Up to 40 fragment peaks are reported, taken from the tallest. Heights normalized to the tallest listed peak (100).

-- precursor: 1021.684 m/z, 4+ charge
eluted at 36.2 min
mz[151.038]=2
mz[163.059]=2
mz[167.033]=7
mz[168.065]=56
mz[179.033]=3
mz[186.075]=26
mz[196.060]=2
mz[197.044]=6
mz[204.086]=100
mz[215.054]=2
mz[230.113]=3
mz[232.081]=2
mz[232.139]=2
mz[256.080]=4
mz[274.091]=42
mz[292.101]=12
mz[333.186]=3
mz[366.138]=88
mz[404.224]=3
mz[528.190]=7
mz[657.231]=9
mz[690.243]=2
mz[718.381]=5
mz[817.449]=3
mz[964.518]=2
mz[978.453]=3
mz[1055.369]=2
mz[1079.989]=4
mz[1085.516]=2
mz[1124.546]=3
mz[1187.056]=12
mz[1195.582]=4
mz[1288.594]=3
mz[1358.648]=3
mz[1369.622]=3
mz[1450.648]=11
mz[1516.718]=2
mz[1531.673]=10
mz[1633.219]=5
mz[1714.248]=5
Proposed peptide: ITPNNN[+1913.6770]GTYAC[+57.0215]FVSNLATGR
P(correct): 90%
PTMs: an N-glycan of composition HexNAc4Hex5NeuAc1 on N6 and carbamidomethylation on C11
Elemental formula: C165H263N33O84S
Calculated monoisotopic mass: 4082.7043 Da
Share of listed intensity explained: 89%
Cleavages seen: 11 of 19
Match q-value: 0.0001
Residues the ladder does not order: I1-T2, P3-N6, G7-T8, S14-L16, G19-R20
Matched peaks: [(168.07, "ox HexNAc-2H2O"), (186.08, "ox HexNAc-H2O"), (204.09, "ox HexNAc"), (230.11, "ATG internal"), (232.14, "y_2"), (274.09, "ox NeuAc-H2O"), (292.10, "ox NeuAc"), (333.19, "y_3"), (366.14, "ox HexHexNAc"), (404.22, "y_4"), (528.19, "ox Hex2HexNAc"), (657.23, "ox HexHexNAcNeuAc"), (718.38, "y_7"), (817.45, "y_8"), (964.52, "y_9"), (978.45, "y_18^2+"), (1085.52, "Y0^2+"), (1124.55, "y_10"), (1187.06, "Y1^2+"), (1195.58, "y_11"), (1288.59, "Y2^2+"), (1358.65, "y_12"), (1369.62, "Y3^2+"), (1450.65, "Y4^2+"), (1516.72, "y_14"), (1531.67, "Y5^2+")]

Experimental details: The digestion used trypsin. Tandem mass spectra were obtained by HCD.